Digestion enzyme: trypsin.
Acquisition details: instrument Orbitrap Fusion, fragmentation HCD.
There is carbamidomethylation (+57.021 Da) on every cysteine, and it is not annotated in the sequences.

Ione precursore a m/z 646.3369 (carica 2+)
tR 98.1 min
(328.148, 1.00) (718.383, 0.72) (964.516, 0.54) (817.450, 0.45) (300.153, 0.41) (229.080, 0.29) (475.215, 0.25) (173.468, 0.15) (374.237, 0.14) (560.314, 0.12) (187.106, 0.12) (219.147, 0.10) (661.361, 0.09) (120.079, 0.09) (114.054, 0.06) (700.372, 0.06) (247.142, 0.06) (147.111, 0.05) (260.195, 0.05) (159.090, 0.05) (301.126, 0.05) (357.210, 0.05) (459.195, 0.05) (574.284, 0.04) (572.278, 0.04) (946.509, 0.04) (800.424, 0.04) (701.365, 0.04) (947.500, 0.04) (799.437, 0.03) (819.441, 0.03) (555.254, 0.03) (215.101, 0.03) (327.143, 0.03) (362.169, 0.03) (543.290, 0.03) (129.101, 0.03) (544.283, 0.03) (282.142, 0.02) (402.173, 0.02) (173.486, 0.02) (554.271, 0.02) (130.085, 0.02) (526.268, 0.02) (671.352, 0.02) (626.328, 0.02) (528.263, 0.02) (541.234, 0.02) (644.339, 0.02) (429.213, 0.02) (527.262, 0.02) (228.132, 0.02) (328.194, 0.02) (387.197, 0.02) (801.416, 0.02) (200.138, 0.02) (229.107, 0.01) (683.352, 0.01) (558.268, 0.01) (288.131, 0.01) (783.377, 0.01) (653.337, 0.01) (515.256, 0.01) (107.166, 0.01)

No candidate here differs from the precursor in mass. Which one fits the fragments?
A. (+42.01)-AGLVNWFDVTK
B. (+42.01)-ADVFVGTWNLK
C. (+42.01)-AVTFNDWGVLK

B.

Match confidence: secure, 99%
Labelled peaks: 114.054 is b_1, 120.079 is imm(F), 129.101 is y_1-H2O, 130.085 is y_1-NH3, 147.111 is y_1, 159.090 is imm(W), 187.106 is int. DV-CO, 200.138 is int. NL-CO, 215.101 is int. DV, 219.147 is int. VF-CO, 228.132 is int. NL, 229.080 is b_2, 247.142 is int. VF, 260.195 is y_2, 288.131 is int. TW, 300.153 is a_3, 301.126 is int. WN, 328.148 is b_3, 357.210 is y_3-NH3, 362.169 is int. DVF, 374.237 is y_3, 402.173 is int. TWN, 459.195 is int. GTWN, 475.215 is b_4, 515.256 is int. TWNL, 543.290 is y_4-NH3, 560.314 is y_4, 574.284 is b_5, 644.339 is y_5-NH3, 661.361 is y_5, 700.372 is y_6-H2O, 718.383 is y_6, 799.437 is y_7-H2O, 800.424 is y_7-NH3, 817.450 is y_7, 946.509 is y_8-H2O, 964.516 is y_8